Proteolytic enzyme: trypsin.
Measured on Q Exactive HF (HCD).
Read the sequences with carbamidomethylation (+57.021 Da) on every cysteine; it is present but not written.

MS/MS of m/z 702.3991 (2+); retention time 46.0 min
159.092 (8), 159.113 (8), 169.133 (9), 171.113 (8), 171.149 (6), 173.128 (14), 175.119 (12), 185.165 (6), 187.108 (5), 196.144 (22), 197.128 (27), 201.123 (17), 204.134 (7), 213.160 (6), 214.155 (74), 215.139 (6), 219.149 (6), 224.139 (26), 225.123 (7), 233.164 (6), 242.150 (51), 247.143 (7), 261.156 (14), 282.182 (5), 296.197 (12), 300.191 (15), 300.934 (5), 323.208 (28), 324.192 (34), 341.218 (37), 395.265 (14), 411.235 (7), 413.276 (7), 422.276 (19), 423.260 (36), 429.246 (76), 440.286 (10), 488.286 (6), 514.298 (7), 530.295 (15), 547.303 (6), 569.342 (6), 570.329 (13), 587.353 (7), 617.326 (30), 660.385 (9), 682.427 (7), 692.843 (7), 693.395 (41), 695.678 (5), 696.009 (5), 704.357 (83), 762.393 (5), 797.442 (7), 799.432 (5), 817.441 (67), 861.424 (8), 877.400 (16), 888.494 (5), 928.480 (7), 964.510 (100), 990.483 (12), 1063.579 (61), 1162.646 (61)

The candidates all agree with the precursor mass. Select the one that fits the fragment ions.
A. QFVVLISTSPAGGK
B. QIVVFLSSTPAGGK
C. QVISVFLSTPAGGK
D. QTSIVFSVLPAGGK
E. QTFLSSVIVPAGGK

B: QIVVFLSSTPAGGK. Counting the matched b and y ions gives 7 for A, 14 for B, 7 for C, 3 for D and 3 for E.

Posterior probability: 0.99
Identified fragments: 173.128: int(LS-CO); 185.165: int(IV-CO); 187.108: y2-NH3; 201.123: int(LS); 204.134: y2; 213.160: int(IV); 214.155: a2; 219.149: int(VF-CO); 224.139: b2-H2O; 225.123: b2-NH3; 242.150: b2; 247.143: int(VF); 261.156: y3; 323.208: b3-H2O; 324.192: b3-NH3; 341.218: b3; 422.276: b4-H2O; 423.260: b4-NH3; 429.246: y5; 440.286: b4; 530.295: y6; 569.342: b5-H2O; 570.329: b5-NH3; 587.353: b5; 617.326: y7; 682.427: b6-H2O; 693.395: precursor-H2O^2; 704.357: y8; 799.432: y9-H2O; 817.441: y9; 964.510: y10; 1063.579: y11; 1162.646: y12